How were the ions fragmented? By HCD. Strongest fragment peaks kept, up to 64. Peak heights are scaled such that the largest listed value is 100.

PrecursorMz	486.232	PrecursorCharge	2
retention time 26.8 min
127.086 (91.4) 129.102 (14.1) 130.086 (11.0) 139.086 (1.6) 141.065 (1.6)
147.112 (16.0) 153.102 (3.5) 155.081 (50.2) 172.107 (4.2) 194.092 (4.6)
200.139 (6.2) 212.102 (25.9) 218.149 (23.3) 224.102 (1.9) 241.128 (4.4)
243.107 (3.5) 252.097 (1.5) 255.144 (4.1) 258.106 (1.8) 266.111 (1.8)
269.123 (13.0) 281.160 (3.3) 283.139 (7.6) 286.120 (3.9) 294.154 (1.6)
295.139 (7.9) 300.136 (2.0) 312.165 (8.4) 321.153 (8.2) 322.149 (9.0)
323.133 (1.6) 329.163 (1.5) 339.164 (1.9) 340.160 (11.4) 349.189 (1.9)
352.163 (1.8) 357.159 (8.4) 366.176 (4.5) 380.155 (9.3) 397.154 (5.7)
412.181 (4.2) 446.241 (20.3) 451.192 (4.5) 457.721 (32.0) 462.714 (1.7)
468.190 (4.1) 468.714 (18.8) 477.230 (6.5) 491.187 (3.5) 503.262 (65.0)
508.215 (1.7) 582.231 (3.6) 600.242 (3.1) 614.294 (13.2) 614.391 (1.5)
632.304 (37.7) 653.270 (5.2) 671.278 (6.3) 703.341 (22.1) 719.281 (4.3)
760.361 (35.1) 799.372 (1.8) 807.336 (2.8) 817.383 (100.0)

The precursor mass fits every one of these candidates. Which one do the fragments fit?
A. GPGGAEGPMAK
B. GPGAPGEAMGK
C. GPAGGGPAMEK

Candidate A.

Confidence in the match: very strong
Interpreted peaks: a2 127.086, y1-H2O 129.102, y1-NH3 130.086, y1 147.112, b2 155.081, b3-H2O 194.092, y2-H2O 200.139, b3 212.102, y2 218.149, a4 241.128, internal-GAE 258.106, b4 269.123, internal-PGGA 283.139, internal-GPM 286.120, internal-PMA 300.136, a5 312.165, b5-H2O 322.149, b5 340.160, y3 349.189, internal-GPMA 357.159, internal-PGGAE 412.181, y4 446.241, b6-H2O 451.192, y10^2+ 457.721, precursor-H2O^2+ 477.230, y5 503.262, b7-H2O 508.215, y6-H2O 614.294, y6 632.304, y7 703.341, y8 760.361, y9-H2O 799.372, b10-H2O 807.336, y9 817.383